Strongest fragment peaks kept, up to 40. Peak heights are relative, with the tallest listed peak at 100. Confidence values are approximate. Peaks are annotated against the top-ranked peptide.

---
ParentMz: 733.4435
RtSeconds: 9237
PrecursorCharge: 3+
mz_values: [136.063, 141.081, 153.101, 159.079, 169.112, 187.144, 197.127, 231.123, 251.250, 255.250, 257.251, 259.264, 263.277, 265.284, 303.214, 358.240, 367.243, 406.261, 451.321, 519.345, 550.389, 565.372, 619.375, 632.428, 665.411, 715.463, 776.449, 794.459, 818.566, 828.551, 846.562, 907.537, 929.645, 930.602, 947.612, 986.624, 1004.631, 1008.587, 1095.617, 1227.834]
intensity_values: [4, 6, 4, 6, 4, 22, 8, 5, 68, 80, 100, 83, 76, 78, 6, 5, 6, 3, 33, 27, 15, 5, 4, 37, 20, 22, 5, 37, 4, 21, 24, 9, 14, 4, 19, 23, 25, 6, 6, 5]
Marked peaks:
ion	m/z
b3	632.428
y4	794.459
y1	451.321
b2	519.345
b7	1004.631
b5	846.562
b7-H2O	986.624
b4-H2O	715.463
b5-H2O	828.551
y3	665.411
b6	947.612
y2	550.389
y5	907.537
y6	1008.587
y7	1095.617
y4-H2O	776.449
a5	818.566
b1	406.261
Match: (+304.21)-TILTLTGVSTLEDVK(+304.21) (confidence 0.99)
PTMs: a TMTpro tag on the N-terminus and a TMTpro tag on K15
Calculated mass: 2197.3066 Da
Error: +0.9 ppm
Intensity explained: 36%
Bond coverage: 13 of 14
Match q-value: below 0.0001
Order not fixed by the main ion series: T4-L5

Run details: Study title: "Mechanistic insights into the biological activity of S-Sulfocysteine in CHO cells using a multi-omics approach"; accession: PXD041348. The sample is from Cricetulus griseus. The study examines how S-sulfocysteine, a cysteine derivative used in feeds, is taken up and metabolized by antibody-producing CHO-K1 GS cells during a fed-batch process. Cells fed cysteine or S-sulfocysteine were sampled over culture days for metabolomics and TMT-based proteomics. These runs are high-pH fractions of one TMT-multiplexed day-10 proteome sample. Recorded for this sample: run type: fraction series; strain: CHO-K1 GS; material: cells; extract: tryptic peptides, high pH reversed-phase fraction; fraction: fraction 4. The digesting enzyme was trypsin. Recorded on timsTOF Pro.